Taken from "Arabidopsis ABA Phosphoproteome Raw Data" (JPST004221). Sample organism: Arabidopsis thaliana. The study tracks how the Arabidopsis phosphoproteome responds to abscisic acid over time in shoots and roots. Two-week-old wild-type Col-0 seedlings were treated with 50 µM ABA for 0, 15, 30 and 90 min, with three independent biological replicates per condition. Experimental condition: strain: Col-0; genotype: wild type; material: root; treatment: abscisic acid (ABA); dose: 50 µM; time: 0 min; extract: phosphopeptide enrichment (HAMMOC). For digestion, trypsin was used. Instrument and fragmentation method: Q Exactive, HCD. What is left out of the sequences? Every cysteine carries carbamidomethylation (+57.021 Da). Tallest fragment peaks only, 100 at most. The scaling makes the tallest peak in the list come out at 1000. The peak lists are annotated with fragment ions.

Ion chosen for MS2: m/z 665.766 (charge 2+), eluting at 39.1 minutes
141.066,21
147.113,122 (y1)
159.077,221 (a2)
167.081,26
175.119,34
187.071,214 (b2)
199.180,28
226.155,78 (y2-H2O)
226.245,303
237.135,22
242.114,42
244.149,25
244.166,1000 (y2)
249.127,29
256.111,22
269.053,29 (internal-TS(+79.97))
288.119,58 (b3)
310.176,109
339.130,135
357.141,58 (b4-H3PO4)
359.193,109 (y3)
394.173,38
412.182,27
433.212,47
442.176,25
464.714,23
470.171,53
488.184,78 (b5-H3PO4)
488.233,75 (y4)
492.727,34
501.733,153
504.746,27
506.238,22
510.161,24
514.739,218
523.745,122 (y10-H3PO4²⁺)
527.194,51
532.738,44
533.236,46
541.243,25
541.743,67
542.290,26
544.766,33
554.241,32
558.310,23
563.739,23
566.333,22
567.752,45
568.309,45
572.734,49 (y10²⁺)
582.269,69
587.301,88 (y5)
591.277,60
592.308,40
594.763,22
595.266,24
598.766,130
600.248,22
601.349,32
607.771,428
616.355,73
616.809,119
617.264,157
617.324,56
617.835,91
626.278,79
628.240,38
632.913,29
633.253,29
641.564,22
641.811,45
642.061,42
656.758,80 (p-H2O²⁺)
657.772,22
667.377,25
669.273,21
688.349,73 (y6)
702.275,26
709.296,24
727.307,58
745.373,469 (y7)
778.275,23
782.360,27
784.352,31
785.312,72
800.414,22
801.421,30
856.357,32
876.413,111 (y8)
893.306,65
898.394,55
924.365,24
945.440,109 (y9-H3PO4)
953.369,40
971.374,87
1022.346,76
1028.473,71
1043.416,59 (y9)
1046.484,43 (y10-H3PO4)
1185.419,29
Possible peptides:
  DATS(+79.97)MGTVEDPK - 99%
Modified residues: phosphorylation on S4; Elemental formula: C50H84N13O25PS; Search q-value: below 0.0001; Residues whose order the peaks leave open: D1-A2